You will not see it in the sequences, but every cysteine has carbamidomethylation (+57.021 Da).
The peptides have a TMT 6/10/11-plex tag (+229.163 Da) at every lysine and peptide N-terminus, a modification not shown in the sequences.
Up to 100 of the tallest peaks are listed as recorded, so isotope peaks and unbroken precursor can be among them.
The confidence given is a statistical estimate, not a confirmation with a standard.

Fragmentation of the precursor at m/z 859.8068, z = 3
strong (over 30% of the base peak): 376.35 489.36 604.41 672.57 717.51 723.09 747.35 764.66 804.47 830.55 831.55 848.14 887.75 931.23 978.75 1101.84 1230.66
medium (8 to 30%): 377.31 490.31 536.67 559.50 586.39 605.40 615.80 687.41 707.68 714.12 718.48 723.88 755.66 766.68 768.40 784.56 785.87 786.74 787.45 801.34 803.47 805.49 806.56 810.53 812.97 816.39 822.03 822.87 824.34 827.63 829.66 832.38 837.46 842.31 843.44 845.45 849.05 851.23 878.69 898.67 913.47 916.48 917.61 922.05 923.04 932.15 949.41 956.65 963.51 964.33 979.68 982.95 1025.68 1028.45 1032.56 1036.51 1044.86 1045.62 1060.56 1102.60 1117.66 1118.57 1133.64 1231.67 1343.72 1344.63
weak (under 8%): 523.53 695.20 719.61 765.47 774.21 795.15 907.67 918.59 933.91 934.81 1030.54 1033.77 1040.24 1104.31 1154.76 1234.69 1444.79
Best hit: ICLAEDEGLLTTDISIDLK (confidence 99%)
Mods: only the fixed ones | Calculated monoisotopic mass: 2576.4025 Da | Cleavages seen: 13 of 18 | Protein: Transcription elongation factor SPT6 (SUPT6H, Q7KZ85) | Residues: 656-674 | Neutral mass: 2576.399 Da
Peak identities:
376.35  y1+
377.31  y1+ isotope
489.36  y2+
490.31  y2+ isotope
586.39  y3-H2O+
604.41  y3+
605.40  y3+ isotope
615.80  b9++
672.57  b10++
687.41  b4+
717.51  y4+
718.48  y4+ isotope
723.09  b11++
764.66  b12-H2O++
787.45  y5-NH3+
804.47  y5+
805.49  y5+ isotope
816.39  b5+
822.03  b13-H2O++
887.75  b14++
913.47  b6-H2O+
917.61  y6+
918.59  y6+ isotope
931.23  b15++
978.75  b16-H2O++
1032.56  y7+ or a7+
1060.56  b7+
1101.84  b18++
1118.57  y18++
1133.64  y8+
1230.66  b9+
1231.67  b9+ isotope
1234.69  y9+
1343.72  b10+
1444.79  b11+

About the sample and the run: Species: Homo sapiens. Recorded for this sample: fraction: 5. The peptides result from digestion with trypsin. Acquisition details: instrument Orbitrap Fusion Lumos, fragmentation CID. The fragment scans are low resolution (about ±0.5 m/z).